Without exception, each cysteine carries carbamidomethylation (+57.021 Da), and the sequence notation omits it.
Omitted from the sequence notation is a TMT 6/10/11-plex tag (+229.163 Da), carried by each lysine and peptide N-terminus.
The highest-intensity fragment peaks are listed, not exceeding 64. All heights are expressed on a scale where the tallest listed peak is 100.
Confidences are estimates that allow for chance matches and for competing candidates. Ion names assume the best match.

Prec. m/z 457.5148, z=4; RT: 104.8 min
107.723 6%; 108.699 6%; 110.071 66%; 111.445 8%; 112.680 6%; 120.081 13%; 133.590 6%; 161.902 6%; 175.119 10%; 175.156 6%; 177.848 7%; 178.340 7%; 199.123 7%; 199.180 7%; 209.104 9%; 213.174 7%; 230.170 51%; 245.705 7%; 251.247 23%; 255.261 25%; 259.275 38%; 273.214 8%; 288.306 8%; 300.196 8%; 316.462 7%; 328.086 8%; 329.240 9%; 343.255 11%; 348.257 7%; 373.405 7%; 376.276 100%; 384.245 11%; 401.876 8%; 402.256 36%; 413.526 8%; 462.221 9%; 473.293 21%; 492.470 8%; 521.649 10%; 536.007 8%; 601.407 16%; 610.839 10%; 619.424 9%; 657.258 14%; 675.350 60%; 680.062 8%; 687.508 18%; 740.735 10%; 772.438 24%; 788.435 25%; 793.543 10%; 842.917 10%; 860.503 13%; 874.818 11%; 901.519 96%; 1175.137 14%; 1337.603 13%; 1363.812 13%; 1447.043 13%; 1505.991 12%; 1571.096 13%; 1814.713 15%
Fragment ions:
376.276: y1
402.256: b2
473.293: b3
675.350: b5
788.435: b6
901.519: b7
772.438: y5-NH3
384.245: b2-H2O
273.214: a1
209.104: int HA
110.071: imm(H)
230.170: intact tag
Candidate sequences:
1. ATASDLLHAENVK: firm
Theoretical neutral mass: 1826.0304 Da
Protein: Radixin (MGAL_10B045626, A0A8B6GN93)
Protein positions: 282-294
Protein's organism: Mytilus galloprovincialis
Measured neutral mass: 1826.030 Da

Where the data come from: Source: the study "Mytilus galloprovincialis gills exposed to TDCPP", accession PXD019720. Species sampled: Mytilus galloprovincialis. Recorded for this sample: run type: fraction series; material: gills; mixed conditions: control, solvent control (acetone) and TDCPP 10 µg/L at 7 and 28 days; extract: high pH reversed-phase peptide fraction; fraction: fraction 6. Proteolysis: trypsin. Source instrument: LTQ Orbitrap Elite.